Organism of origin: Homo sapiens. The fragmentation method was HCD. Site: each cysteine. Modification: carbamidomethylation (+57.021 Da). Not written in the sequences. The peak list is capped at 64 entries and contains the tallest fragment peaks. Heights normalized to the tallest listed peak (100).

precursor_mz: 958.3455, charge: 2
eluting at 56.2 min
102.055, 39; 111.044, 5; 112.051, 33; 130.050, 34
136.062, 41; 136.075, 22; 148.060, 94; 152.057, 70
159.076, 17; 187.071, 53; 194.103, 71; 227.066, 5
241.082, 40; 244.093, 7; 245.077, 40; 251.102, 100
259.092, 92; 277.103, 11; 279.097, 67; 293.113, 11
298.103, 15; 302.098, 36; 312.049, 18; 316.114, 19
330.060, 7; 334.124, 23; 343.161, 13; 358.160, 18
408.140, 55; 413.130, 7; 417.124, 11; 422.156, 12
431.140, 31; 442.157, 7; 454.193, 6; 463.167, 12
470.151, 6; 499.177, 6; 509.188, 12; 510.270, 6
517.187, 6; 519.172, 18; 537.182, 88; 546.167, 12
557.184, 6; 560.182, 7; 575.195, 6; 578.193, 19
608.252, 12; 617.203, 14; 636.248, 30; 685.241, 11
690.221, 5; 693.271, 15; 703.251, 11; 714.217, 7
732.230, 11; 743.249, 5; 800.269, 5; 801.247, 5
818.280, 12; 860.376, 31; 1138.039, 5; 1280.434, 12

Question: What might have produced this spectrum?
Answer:
#1 DYEEVGADSADGEDEGEE (almost certain)

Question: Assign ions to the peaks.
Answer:
148.06,y1
277.10,y2
334.12,y3
463.17,y4
578.19,y5
1280.43,y13
279.10,b2
408.14,b3
537.18,b4
636.25,b5
693.27,b6
130.05,y1-H2O
259.09,y2-H2O
316.11,y3-H2O
560.18,y5-H2O
519.17,b4-H2O
251.10,a2
509.19,a4
608.25,a5
159.08,SA internal
187.07,AD internal
227.07,ED-H2O internal
244.09,GAD internal
245.08,ED internal
293.11,YE internal
302.10,DGE internal
343.16,VGAD internal
358.16,EEV internal
417.12,DGED internal
422.16,YEE internal
431.14,GEDE internal
102.06,immonium E
136.08,immonium Y

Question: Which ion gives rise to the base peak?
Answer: That peak, m/z 251.102, is a2: the first 2 residues (DY), charge 1+, minus CO.

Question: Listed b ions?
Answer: b2, b3, b4, b5 and b6.